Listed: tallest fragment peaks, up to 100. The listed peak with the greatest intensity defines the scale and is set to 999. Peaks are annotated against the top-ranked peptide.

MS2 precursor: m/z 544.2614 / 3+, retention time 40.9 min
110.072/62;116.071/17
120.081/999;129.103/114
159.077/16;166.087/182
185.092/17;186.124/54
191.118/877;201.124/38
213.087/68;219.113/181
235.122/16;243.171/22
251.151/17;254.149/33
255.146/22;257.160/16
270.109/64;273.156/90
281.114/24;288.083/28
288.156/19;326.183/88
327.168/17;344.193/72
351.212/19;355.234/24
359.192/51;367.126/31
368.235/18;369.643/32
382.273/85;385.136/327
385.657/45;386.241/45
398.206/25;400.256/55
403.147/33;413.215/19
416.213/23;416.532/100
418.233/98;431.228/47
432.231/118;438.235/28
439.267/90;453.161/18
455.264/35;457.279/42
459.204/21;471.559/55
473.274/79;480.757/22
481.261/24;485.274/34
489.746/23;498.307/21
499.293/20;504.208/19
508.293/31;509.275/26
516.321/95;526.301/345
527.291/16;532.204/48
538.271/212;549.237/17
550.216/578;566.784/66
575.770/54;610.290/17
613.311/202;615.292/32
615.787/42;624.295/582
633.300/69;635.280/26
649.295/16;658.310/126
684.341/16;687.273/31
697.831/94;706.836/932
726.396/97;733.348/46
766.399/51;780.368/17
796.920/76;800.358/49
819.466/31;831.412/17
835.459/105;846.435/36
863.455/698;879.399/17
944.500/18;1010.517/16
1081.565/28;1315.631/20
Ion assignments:
166.087 y1 +F
281.114 y2 +D
453.161 y4 +DG
550.216 y5 +P
687.273 y6 +H
800.358 y7 +L
658.310 y11++
706.836 y12++ +P
471.559 y12+++
780.368 y13++ +F
219.113 b2 +AF
413.215 b4 +PP
831.412 b7 +RFD
416.213 b7++
944.500 b8 +L
1081.565 b9 +H
733.348 b13++
532.204 y5-H2O
697.831 y12-H2O++
191.118 a2
185.092 PD-CO internal
213.087 PD internal
235.122 HP internal
251.151 LH internal
270.109 PDG internal
288.083 DGD internal
351.212 PPR internal
385.136 PDGD internal
613.311 PPRFD internal
726.396 PPRFDL internal
766.399 PRFDLH internal
110.072 H immonium
120.081 F immonium
Candidate: AFPPRFDLHPDGDF
Conf.: 0.99
Mods: none
Formula: C77H103N19O21
Calculated mass: 1629.7576 Da
Matched intensity: 54%
Organism: Diaphorina citri
Observed mass: 1629.762 Da
Order not shown by the fragments: R5-D7, D11-G12

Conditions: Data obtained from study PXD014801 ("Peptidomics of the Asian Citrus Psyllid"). Sample from Diaphorina citri. No enzymatic digestion preceded the measurement of these peptides. Instrument = Orbitrap Fusion Lumos.